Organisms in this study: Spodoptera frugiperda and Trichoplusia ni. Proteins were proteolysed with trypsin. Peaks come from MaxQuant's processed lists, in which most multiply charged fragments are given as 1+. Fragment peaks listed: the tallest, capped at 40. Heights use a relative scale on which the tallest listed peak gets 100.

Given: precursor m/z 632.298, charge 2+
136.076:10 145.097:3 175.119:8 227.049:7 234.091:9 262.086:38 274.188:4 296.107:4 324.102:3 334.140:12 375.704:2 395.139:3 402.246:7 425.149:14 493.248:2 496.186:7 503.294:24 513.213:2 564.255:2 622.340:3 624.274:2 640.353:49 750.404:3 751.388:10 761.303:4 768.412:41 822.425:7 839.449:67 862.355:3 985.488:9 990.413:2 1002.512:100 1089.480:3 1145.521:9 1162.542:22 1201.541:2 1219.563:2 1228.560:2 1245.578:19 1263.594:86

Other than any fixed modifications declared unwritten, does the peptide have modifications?
Yes: carbamidomethylation on C2.

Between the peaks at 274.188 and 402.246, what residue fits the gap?
The gap is 128.058, which matches glutamine (Q), residue mass 128.059.

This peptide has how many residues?
Residues: 10.

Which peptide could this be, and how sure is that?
{"TC[+57.0215]YAQHTQVR": "almost certain, 99%"}

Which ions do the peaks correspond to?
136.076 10 Imm-Y
145.097 3 unknown
175.119 8 y1
227.049 7 unknown
234.091 9 a2
262.086 38 b2
274.188 4 y2
296.107 4 C[+57.0215]Y-CO internal
324.102 3 C[+57.0215]Y internal
334.140 12 unknown
375.704 2 y6-H2O++
395.139 3 C[+57.0215]YA internal
402.246 7 y3
425.149 14 b3
493.248 2 y8-NH3++
496.186 7 b4
503.294 24 y4
513.213 2 unknown
564.255 2 unknown
622.340 3 y5-H2O
624.274 2 unknown
640.353 49 y5
750.404 3 y6-H2O
751.388 10 y6-NH3
761.303 4 b6
768.412 41 y6
822.425 7 y7-NH3
839.449 67 y7
862.355 3 b7
985.488 9 y8-NH3
990.413 2 b8
1002.512 100 y8
1089.480 3 b9
1145.521 9 y9-NH3
1162.542 22 y9
1201.541 2 unknown
1219.563 2 unknown
1228.560 2 unknown
1245.578 19 unknown
1263.594 86 p

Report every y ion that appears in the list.
y1, y2, y3, y4, y5, y6, y7, y8 and y9.

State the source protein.
Small ribosomal subunit protein eS1 (Q95V35, Spodoptera frugiperda), residues 156 to 165.